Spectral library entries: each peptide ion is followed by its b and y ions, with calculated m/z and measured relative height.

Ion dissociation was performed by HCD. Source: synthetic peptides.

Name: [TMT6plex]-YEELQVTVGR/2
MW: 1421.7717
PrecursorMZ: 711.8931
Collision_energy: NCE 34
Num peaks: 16
175.119 52 y1
232.140 10 y2
331.209 9 y3
393.234 39 b1
432.257 26 y4
522.276 47 b2
531.325 11 y5
651.319 97 b3
659.383 18 y6
764.403 71 b4
772.468 54 y7
892.461 100 b5
901.510 45 y8
991.530 49 b6
1030.553 53 y9
1092.578 40 b7

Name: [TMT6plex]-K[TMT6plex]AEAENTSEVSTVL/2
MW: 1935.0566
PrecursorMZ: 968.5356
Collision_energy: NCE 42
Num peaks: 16
132.102 1 y1
231.170 10 y2
587.428 34 b1
601.843 100 b7^2
645.359 77 b8^2
658.465 12 b2
709.880 86 b9^2
759.414 6 b10^2
787.508 25 b3
835.441 3 y8
858.545 13 b4
987.588 17 b5
1101.630 18 b6
1202.678 5 b7
1289.710 4 b8
1418.753 5 b9

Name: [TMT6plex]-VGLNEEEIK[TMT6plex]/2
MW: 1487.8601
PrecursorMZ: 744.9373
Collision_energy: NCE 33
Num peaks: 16
329.239 99 b1
376.276 100 y1
386.260 42 b2
489.360 64 y2
499.344 42 b3
613.387 30 b4
618.402 39 y3
742.430 33 b5
747.445 43 y4
871.472 32 b6
876.488 22 y5
990.531 35 y6
1000.515 56 b7
1103.615 11 y7
1113.599 28 b8
1160.636 67 y8

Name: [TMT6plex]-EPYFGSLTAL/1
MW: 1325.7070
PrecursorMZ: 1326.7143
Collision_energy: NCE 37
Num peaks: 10
203.139 1 y2
359.213 100 b1
456.266 24 b2
619.329 32 b3
766.397 16 b4
823.419 15 b5
910.451 19 b6
1023.535 6 b7
1124.583 4 b8
1195.620 1 b9

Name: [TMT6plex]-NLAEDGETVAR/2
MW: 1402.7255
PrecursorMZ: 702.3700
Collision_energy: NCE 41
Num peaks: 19
175.119 74 y1
246.156 12 y2
344.213 70 b1
345.224 14 y3
446.272 29 y4
457.297 35 b2
528.334 34 b3
530.767 2 y10^2
575.315 2 y5
632.336 100 y6
657.377 24 b4
747.363 14 y7
772.404 38 b5
829.425 21 b6
876.406 8 y8
947.443 16 y9
958.468 29 b7
1059.516 12 b8
1060.527 15 y10

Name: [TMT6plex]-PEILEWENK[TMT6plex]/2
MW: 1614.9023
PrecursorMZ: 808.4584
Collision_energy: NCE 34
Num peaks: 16
327.223 2 b1
376.276 38 y1
456.266 100 b2
490.319 62 y2
569.350 65 b3
619.361 35 y3
682.434 51 b4
805.441 63 y4
811.476 77 b5
934.483 34 y5
997.556 14 b6
1047.567 34 y6
1126.598 19 b7
1160.651 13 y7
1240.641 6 b8
1289.694 4 y8

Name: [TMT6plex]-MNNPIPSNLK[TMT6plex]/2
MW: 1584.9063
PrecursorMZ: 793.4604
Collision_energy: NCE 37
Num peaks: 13
361.211 26 b1
376.276 64 y1
394.247 4 y5^2
475.254 36 b2
489.360 33 y2
589.297 78 b3
603.403 10 y3
686.349 33 b4
690.435 7 y4
787.488 100 y5
799.433 31 b5
983.518 4 b7
997.624 11 y7

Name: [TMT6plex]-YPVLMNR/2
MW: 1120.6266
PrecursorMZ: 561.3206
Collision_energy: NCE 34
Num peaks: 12
175.119 34 y1
289.162 3 y2
393.234 67 b1
420.202 4 y3
490.286 4 b2
533.286 5 y4
589.355 29 b3
632.355 4 y5
702.439 39 b4
729.408 100 y6
833.479 14 b5
947.522 12 b6

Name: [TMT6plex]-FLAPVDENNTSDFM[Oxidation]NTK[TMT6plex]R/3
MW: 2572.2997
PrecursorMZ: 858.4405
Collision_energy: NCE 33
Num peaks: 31
175.119 21 y1
266.692 6 y2^2
317.216 5 y3^2
374.237 8 y4^2
377.239 57 b1
447.755 2 y5^2
490.323 60 b2
521.289 52 y6^2
532.377 2 y2
561.360 100 b3
578.803 2 y7^2
622.319 1 y8^2
633.424 2 y3
658.413 2 b4
672.843 2 y9^2
729.864 2 y10^2
747.467 2 y4
757.481 15 b5
786.885 7 y11^2
851.407 20 y12^2
872.508 31 b6
908.920 3 y13^2
1001.551 7 b7
1006.981 19 y15^2
1041.571 3 y6
1042.499 8 y16^2
1099.042 7 y17^2
1115.593 3 b8
1156.598 1 y7
1200.101 4 b17^2
1532.743 4 b12

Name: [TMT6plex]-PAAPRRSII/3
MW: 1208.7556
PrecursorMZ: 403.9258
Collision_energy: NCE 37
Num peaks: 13
132.102 15 y1
327.223 2 b1
361.729 4 b5^2
371.240 2 y6^2
398.260 100 b2
406.759 2 y7^2
439.780 3 b6^2
442.277 3 y8^2
469.297 27 b3
483.296 8 b7^2
488.319 6 y4
741.473 1 y6
883.547 1 y8